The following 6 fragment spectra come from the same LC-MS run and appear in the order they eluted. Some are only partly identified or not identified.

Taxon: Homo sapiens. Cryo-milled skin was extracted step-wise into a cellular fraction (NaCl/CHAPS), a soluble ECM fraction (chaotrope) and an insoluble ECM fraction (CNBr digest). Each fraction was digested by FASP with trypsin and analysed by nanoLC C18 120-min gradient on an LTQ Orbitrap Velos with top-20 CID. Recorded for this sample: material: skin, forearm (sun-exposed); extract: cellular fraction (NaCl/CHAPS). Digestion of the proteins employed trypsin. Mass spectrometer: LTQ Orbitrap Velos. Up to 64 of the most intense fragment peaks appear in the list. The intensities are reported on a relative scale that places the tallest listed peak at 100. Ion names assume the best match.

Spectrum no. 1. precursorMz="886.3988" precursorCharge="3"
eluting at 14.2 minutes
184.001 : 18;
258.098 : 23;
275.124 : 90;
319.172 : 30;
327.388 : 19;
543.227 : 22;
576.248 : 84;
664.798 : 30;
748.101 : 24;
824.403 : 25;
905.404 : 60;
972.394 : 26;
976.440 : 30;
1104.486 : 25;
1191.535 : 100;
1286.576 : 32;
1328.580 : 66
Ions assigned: 319.172 [y3], 905.404 [y9], 976.440 [y10], 1104.486 [y11], 1191.535 [y12], 1328.580 [y13], 275.124 [b2], 972.394 [b9], 664.798 [b12(2+)]
Interpretation: HHEASSHADISRHSQAGQGQSEGSR selected as M+1
Confidence: 0.70
Other candidates: HHEASSHADISRHSQ[Deamidated]AGQGQSEGSR 0.20
Protein: Filaggrin (FLG, P20930)

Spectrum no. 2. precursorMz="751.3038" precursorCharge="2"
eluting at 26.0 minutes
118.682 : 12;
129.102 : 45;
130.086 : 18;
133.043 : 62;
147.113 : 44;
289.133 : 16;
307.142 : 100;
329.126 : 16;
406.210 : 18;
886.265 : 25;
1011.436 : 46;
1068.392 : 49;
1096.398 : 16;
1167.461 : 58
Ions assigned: 147.113 [y1], 307.142 [y2], 406.210 [y3], 1011.436 [y10], 886.265 [b9], 1096.398 [b11], 129.102 [y1-H2O], 130.086 [y1-NH3], 289.133 [y2-H2O], 133.043 [imm(C(cam))]
Interpretation: DSC[Carbamidomethyl]QGDSGGPLVC[Carbamidomethyl]K with a sodium ion in place of a proton (+21.982 Da); the site is not settled
Confidence: 0.40

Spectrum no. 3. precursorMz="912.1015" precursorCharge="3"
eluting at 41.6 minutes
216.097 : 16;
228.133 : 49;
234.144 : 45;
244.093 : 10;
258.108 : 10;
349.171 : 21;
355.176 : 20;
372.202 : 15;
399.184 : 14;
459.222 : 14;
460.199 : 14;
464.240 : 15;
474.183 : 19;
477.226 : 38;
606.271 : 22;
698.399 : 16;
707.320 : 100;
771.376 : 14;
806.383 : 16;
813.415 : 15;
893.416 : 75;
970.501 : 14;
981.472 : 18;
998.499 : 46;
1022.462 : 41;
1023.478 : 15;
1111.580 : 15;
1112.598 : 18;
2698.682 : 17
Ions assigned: 234.144 [y2], 349.171 [y3], 477.226 [y4], 606.271 [y5], 707.320 [y6], 806.383 [y7], 893.416 [y8], 1022.462 [y9], 228.133 [b2], 698.399 [b5], 813.415 [b6], 464.240 [b7(2+)], 998.499 [b8], 1111.580 [b9], 459.222 [y4-H2O], 460.199 [y4-NH3], 981.472 [b8-NH3], 970.501 [a8], 216.097 [internal QS], 244.093 [internal QD], 258.108 [internal QE], 372.202 [internal WK[Carbamidomethyl]], 474.183 [internal TEQD]
Interpretation: VQWK[Carbamidomethyl]VDNALQSGNSQESVTEQDSK
Confidence: 0.70

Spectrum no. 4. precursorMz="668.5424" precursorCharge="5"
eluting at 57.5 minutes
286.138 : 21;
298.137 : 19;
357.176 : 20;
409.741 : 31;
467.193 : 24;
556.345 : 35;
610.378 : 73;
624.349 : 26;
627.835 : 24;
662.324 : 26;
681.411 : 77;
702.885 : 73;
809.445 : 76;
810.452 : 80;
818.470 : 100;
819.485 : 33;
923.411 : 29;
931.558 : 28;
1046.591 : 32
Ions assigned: 610.378 [y4], 681.411 [y5], 818.470 [y6], 409.741 [y6(2+)], 931.558 [y7], 1046.591 [y8], 702.885 [y12(2+)], 286.138 [b3], 357.176 [b4]
Interpretation: VADALTNAVAHVDDM[Oxidation]PNALSALSDLHAHK[Carbamidomethyl]LR
Confidence: 0.25
Other candidates: VADALTNAVAHVDDM[Oxidation]PNALSALSDLHAH[Carbamidomethyl]KLR 0.05

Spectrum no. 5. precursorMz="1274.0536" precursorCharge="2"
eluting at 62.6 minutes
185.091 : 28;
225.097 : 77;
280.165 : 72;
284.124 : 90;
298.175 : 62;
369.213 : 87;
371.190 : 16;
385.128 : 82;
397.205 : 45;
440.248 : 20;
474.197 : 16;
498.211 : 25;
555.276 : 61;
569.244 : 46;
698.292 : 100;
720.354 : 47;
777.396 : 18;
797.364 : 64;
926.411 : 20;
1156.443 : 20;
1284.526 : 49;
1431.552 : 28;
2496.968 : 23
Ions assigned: 720.354 [y7], 225.097 [b2], 385.128 [b3], 498.211 [b4], 569.244 [b5], 698.292 [b6], 797.364 [b7], 926.411 [b8], 1284.526 [b11], 1431.552 [b12], 185.091 [internal PS], 280.165 [internal LPS-H2O], 284.124 [internal PAD], 298.175 [internal LPS], 369.213 [internal PSLA], 371.190 [internal LAAD], 397.205 [internal PADL], 440.248 [internal PSLAA], 474.197 [internal C[Carbamidomethyl]IAE], 555.276 [internal PSLAAD]
Interpretation: SHC[Carbamidomethyl]IAEVENDEM[Oxidation]PADLPSLAADF
Confidence: 0.90
Explained intensity: 94%
Protein: Albumin (ALB, P02768)
Order not shown by the fragments: S1-H2, N9-E11, P13-L16, P17-F23

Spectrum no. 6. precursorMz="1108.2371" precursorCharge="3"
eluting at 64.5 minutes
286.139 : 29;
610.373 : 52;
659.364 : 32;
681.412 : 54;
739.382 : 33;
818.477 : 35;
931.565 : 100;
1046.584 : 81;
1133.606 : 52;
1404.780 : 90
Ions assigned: 610.373 [y4], 681.412 [y5], 818.477 [y6], 931.565 [y7], 1046.584 [y8], 1133.606 [y9], 659.364 [y11(2+)], 1404.780 [y12], 286.139 [b3]
Interpretation: VADALTNAVAHVDDMPNALSALSDLHAHK[Carbamidomethyl]LR
Confidence: 0.30
Other candidates: VADALTNAVAHVDDMPNALSALSDLHAH[Carbamidomethyl]KLR 0.05